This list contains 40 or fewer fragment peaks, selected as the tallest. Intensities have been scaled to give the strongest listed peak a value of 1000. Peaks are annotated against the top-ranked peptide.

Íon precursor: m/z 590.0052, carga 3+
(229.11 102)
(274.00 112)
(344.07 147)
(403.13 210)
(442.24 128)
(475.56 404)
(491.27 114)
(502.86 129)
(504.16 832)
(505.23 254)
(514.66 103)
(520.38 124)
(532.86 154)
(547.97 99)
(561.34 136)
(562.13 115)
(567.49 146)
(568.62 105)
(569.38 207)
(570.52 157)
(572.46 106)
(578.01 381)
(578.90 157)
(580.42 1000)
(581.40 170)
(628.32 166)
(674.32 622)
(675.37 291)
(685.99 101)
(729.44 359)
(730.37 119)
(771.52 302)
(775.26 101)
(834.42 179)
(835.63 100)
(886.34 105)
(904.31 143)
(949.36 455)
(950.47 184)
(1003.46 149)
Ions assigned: 442.24 is y4, 628.32 is y6 +AD, 729.44 is y7 +T, 514.66 is y14+++, 229.11 is y2-NH3, 520.38 is b9++ or y10-H2O++, 730.37 is y7 M+1
Best match: LNLQNKQSLTADPVVK
Estimated confidence: toss-up, 60%

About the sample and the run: The sample comes from Rattus norvegicus. Experimental condition: strain: Brown Norway; material: retina; health: ocular hypertension; treatment: hypertonic saline episcleral vein injection; time: 3 weeks after ocular hypertension. Digest: trypsin. Mass spectrometer: LTQ Orbitrap Velos. The fragment scans are low resolution (about ±0.5 m/z).